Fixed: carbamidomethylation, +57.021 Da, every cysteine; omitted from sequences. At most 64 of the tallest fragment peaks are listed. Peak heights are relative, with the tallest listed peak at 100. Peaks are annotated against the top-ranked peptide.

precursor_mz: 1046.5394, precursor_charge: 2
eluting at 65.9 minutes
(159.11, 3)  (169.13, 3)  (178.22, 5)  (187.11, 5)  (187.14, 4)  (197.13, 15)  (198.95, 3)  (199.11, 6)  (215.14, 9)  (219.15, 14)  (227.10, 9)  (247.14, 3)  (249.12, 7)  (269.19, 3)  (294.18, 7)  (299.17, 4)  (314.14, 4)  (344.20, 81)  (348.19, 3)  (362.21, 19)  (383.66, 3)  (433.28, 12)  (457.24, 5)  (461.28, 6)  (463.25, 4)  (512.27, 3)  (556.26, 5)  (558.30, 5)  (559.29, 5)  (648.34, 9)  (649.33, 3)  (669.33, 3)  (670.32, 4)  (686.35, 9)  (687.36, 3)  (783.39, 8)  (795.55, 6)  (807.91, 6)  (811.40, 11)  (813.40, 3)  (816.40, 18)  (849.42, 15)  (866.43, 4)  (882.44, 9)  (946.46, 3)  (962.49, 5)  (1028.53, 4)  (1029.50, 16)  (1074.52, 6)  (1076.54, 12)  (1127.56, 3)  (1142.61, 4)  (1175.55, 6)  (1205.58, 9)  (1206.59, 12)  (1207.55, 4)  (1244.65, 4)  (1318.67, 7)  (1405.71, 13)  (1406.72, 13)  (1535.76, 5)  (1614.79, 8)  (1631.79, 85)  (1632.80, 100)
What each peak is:
ion	m/z
y(2) +FK	294.18
y(3) +Y	457.24
y(4) +T	558.30
y(5) +Q	686.35
y(6) +Y	849.42
y(7) +L	962.49
y(8) +N	1076.54
y(9) +E	1205.58
y(10) +L	1318.67
y(11) +S	1405.71
y(13) +PE	1631.79
y(13)²⁺	816.40
b(2) +LT	215.14
b(3) +F	362.21
b(4) +V	461.28
b(6) +PE	687.36
b(12)	1406.72
b(2)-H2O	197.13
b(3)-H2O	344.20
a(2)	187.14
a(4)	433.28
internal PE-CO	199.11
internal FV-CO	219.15
internal PE	227.10
internal FV	247.14
internal TF	249.12
internal PES	314.14
internal TFV	348.19
internal PESLE	556.26
y(9) M+1	1206.59
y(13) M+1	1632.80
Assignment: LTFVPESLENLYQTYFK
Estimated confidence: 99%
PTMs: none | Elemental formula: C100H146N20O29 | Calculated monoisotopic mass: 2091.0565 Da | Precursor mass error: +3.7 ppm | Explained intensity: 75% | Bonds covered: 13 of 16 | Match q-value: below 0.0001 | Protein: Adenylate cyclase type 3 (ADCY3, O60266) | Protein positions: 55-71 | Taxon: Homo sapiens | Measured neutral mass: 2091.064 Da | Order not shown by the fragments: L1-T2, P5-E6, F16-K17

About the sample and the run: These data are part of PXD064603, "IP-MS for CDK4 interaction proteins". Sample origin: Homo sapiens. The protease here was trypsin. Note that the data were acquired on Orbitrap Fusion Lumos with HCD fragmentation.